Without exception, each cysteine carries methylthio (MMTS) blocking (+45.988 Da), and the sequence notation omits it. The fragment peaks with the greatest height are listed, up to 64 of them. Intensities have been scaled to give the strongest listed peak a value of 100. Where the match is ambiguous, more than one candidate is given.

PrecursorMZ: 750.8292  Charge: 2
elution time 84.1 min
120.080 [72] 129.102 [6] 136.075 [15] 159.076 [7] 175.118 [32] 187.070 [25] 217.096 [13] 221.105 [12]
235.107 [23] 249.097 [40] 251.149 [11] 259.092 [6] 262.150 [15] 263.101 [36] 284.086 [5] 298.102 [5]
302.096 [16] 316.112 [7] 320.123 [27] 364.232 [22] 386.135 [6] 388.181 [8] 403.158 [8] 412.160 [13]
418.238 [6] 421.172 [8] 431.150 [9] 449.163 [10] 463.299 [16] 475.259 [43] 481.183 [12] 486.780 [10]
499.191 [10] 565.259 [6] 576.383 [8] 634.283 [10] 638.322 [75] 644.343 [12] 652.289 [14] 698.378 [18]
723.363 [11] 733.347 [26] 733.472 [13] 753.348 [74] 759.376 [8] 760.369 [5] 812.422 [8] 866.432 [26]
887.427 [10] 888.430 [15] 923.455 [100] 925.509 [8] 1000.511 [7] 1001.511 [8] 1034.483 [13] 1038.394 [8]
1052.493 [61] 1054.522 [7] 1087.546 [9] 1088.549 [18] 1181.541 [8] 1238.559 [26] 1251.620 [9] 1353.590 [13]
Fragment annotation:
120.080 immonium F
136.075 immonium Y
159.076 internal GE-CO
175.118 y1
187.070 internal GE
235.107 a2
259.092 internal EE
262.150 y2
263.101 b2
284.086 internal DGE-H2O
298.102 internal GEE-H2O
302.096 internal DGE
316.112 internal GEE
320.123 b3
418.238 y4
421.172 a4
431.150 b4-H2O
449.163 b4
475.259 y5
638.322 y6
753.348 y7
866.432 y8
923.455 y9
1034.483 y10-H2O
1052.493 y10
1181.541 y11
1238.559 y12
1353.590 y13
Sequence: FDGEEGLDYGGVSR
Match probability: 0.90
Modifications: none; Formula: C64H93N17O25; Share of listed intensity explained: 64%; Backbone bonds with an ion: 12 of 13; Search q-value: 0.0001; From protein: E3 ubiquitin-protein ligase RSP5 (RSP5, P39940); Position in protein: 488-501; Species: Saccharomyces cerevisiae

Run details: The sample was sourced from Saccharomyces cerevisiae. Sample details: material: whole cell lysate, affinity pulldown eluate; medium: YPD; time: mid-exponential phase. Protease: trypsin. Acquisition instrument: Q Exactive.